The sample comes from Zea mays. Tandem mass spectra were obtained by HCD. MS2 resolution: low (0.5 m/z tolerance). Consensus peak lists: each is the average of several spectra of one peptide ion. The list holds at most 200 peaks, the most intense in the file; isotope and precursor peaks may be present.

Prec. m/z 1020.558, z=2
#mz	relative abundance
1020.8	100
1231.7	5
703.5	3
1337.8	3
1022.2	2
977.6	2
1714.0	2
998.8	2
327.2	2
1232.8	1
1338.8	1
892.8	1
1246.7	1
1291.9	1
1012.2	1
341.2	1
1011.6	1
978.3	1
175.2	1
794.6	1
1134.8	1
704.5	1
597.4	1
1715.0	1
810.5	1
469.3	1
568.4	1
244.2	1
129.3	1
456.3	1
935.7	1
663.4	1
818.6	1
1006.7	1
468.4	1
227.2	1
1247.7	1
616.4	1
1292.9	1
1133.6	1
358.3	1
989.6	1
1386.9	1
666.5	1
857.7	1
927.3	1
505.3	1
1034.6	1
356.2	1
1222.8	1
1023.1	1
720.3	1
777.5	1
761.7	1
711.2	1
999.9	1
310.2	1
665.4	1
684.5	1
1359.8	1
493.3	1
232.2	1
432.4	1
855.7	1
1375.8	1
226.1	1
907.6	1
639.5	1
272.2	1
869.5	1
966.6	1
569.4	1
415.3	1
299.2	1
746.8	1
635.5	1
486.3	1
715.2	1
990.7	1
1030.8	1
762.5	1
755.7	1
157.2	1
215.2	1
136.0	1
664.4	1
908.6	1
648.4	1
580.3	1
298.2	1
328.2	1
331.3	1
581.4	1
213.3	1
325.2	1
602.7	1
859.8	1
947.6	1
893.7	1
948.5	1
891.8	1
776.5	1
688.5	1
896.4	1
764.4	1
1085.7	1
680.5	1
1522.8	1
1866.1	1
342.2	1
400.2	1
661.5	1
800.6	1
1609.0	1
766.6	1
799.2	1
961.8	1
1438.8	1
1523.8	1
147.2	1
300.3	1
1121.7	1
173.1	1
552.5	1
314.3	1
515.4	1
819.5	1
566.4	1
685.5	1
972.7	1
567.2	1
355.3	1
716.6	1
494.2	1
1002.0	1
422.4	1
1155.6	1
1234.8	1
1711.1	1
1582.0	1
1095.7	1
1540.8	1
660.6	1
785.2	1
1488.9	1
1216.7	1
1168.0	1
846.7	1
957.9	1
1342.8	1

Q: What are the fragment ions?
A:
175.2 y1
232.2 y2
331.3 y3
432.4 y4
703.5 y7
818.6 y8
947.6 y9
1034.6 y10
1133.6 y11
1246.7 y12
1375.8 y13
688.5 y13++
1488.9 y14
1714.0 y17
857.7 y17++
935.7 y18++
327.2 b3
552.5 b6
665.4 b7
794.6 b8
907.6 b9
1006.7 b10
1222.8 b12
1337.8 b13
1438.8 b14
1609.0 b16
855.7 b17++
1866.1 b19
157.2 y1-H2O
215.2 y2-NH3
314.3 y3-NH3
415.3 y4-NH3
800.6 y8-H2O
310.2 b3-NH3
648.4 b7-NH3
776.5 b8-H2O
777.5 b8-NH3
989.6 b10-NH3
766.6 a8
1011.6 precursor-H2O++
704.5 y7 isotope
819.5 y8 isotope
990.7 b10-NH3 isotope
1247.7 y12 isotope
1338.8 b13 isotope
1715.0 y17 isotope

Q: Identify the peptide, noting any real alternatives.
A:
- VARPGAIEIVSEDTAVTVGR (0.99)

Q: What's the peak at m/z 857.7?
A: Peak at m/z 857.7, assigned y17++: the last 17 residues (PGAIEIVSEDTAVTVGR), charge 2+.

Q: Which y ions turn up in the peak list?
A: y1, y2, y3, y4, y7, y8, y9, y10, y11, y12, y13, y14, y17 and y18.

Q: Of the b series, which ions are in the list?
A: b3, b6, b7, b8, b9, b10, b12, b13, b14, b16, b17 and b19.